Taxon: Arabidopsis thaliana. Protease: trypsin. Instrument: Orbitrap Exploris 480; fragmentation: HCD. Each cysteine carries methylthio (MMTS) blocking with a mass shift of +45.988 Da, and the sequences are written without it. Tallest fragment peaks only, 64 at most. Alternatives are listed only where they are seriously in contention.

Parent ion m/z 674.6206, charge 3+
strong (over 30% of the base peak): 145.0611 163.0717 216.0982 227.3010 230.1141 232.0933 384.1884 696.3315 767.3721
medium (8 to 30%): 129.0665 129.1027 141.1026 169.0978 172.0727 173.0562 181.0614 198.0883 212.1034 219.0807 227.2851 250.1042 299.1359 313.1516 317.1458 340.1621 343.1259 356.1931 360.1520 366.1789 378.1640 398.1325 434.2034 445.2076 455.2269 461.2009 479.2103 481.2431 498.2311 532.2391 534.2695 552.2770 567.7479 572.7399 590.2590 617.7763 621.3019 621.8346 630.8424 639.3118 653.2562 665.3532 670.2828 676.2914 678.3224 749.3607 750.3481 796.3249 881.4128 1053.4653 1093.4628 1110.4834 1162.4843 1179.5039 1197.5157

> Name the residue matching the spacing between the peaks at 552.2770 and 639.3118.
The match is serine (S): gap 87.0348, residue mass 87.0320.

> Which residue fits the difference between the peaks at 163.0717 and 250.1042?
The gap equals 87.0325 and corresponds to serine (S), which has a residue mass of 87.0320.

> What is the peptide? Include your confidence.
{"APNTPASGANGDGSMSQTQSGS": "near certain"}

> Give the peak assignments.
int GA = 129.0665; a2 = 141.1026; y2-H2O = 145.0611; y2 = 163.0717; b2 = 169.0978; int NG = 172.0727; int GD = 173.0562; int NT-H2O = 198.0883; int PN = 212.1034; int NT = 216.0982; int SM = 219.0807; int QT = 230.1141; y3-H2O = 232.0933; y3 = 250.1042; int SQT-H2O = 299.1359; int PNT = 313.1516; int SQT = 317.1458; a4 = 356.1931; y4-H2O = 360.1520; b4-H2O = 366.1789; y4 = 378.1640; b4 = 384.1884; int SQTQ = 445.2076; y5-H2O = 461.2009; y5 = 479.2103; b5 = 481.2431; int PASGAN = 498.2311; b6-H2O = 534.2695; b6 = 552.2770; b7-H2O = 621.3019; b7 = 639.3118; y7-H2O = 676.2914; b8-H2O = 678.3224; b8 = 696.3315; b9-H2O = 749.3607; b9-NH3 = 750.3481; b9 = 767.3721; b10 = 881.4128; b12 = 1053.4653; b13-NH3 = 1093.4628; b13 = 1110.4834; b14-H2O = 1179.5039; b14 = 1197.5157

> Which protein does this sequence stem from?
Protease 1 (P15636, Achromobacter lyticus), residues 287 to 308.

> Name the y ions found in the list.
y2, y3, y4 and y5.